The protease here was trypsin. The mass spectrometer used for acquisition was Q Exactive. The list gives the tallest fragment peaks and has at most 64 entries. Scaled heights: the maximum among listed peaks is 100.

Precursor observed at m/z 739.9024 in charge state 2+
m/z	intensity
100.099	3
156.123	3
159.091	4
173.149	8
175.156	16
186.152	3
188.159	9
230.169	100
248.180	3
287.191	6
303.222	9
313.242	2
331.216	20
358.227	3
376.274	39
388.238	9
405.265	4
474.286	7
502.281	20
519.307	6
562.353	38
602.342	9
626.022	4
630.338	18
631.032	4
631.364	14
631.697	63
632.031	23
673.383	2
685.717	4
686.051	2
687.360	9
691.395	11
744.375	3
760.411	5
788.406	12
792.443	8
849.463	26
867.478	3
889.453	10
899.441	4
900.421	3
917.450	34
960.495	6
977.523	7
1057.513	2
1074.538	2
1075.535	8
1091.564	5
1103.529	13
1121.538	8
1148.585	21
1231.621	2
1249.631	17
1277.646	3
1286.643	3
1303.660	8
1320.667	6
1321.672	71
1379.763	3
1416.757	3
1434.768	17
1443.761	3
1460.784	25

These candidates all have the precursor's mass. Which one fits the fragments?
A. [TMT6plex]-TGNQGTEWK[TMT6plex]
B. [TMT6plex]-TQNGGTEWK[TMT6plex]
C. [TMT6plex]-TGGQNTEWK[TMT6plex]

A, that is, [TMT6plex]-TGNQGTEWK[TMT6plex].

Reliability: 99%
Annotation:
| m/z | ion |
|---|---|
| 159.091 | Imm-W |
| 230.169 | tag ion |
| 303.222 | a1 |
| 331.216 | b1 |
| 376.274 | y1 |
| 388.238 | b2 |
| 474.286 | a3 |
| 502.281 | b3 |
| 562.353 | y2 |
| 602.342 | a4 |
| 630.338 | b4 |
| 673.383 | y3-H2O |
| 687.360 | b5 |
| 691.395 | y3 |
| 760.411 | a6 |
| 788.406 | b6 |
| 792.443 | y4 |
| 849.463 | y5 |
| 889.453 | a7 |
| 899.441 | b7-H2O |
| 900.421 | b7-NH3 |
| 917.450 | b7 |
| 960.495 | y6-NH3 |
| 977.523 | y6 |
| 1074.538 | y7-NH3 |
| 1075.535 | a8 |
| 1091.564 | y7 |
| 1103.529 | b8 |
| 1148.585 | y8 |